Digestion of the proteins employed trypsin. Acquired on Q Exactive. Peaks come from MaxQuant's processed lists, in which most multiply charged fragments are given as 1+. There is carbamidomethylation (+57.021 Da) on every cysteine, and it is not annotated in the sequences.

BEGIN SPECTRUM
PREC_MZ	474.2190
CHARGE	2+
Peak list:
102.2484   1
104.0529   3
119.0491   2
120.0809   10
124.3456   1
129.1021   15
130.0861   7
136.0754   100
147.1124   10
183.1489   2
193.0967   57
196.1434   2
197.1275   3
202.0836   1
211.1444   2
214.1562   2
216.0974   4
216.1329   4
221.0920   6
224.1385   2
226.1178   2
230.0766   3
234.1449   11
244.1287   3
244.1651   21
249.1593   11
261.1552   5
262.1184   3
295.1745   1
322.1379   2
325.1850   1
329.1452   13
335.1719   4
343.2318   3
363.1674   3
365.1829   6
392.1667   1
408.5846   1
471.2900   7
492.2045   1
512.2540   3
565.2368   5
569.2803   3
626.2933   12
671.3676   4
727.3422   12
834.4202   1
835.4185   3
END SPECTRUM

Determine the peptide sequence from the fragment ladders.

Precursor m/z 474.2190, charge 2+, neutral mass 946.423 Da.

For the y series, read from the C-terminus and start from water plus a proton (19.018):
y1 147.1124: +128.0946 = K
y2 234.1449: +87.0325 = S
y3 365.1829: +131.0380 = M
y4 512.2540: +147.0711 = F
y5 569.2803: +57.0263 = G
y6 626.2933: +57.0130 = G
y7 727.3422: +101.0489 = T
How far from the last y ion to MH+? 220.09 = perhaps G + Y (order unknown)

b ladder, read from the N-terminal end, beginning with a proton (1.007):
b2 221.0920: +220.0847 = perhaps G + Y (order unknown)
b3 322.1379: +101.0459 = T

Reading, N- to C-terminus: [gap 220.0847]TGGFMSK (unresolved stretches are given as masses).

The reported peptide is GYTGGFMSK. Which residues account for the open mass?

220.0847: GY, 220.085 by calculation
Its calculated mass is 946.422 Da, and the precursor gives 946.423.

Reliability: 99%
Explained peaks: 136.0754 = imm. Y, 193.0967 = a2, 129.1021 = y1-H2O, 727.3422 = y7, 626.2933 = y6, 234.1449 = y2, 120.0809 = imm. F, 147.1124 = y1, 130.0861 = y1-NH3, 221.0920 = b2, 365.1829 = y3, 565.2368 = b6-H2O, 216.0974 = int(TGG), 216.1329 = y2-H2O, 262.1184 = int(GGF), 363.1674 = int(TGGF), 512.2540 = y4, 569.2803 = y5, 104.0529 = imm. M, 322.1379 = b3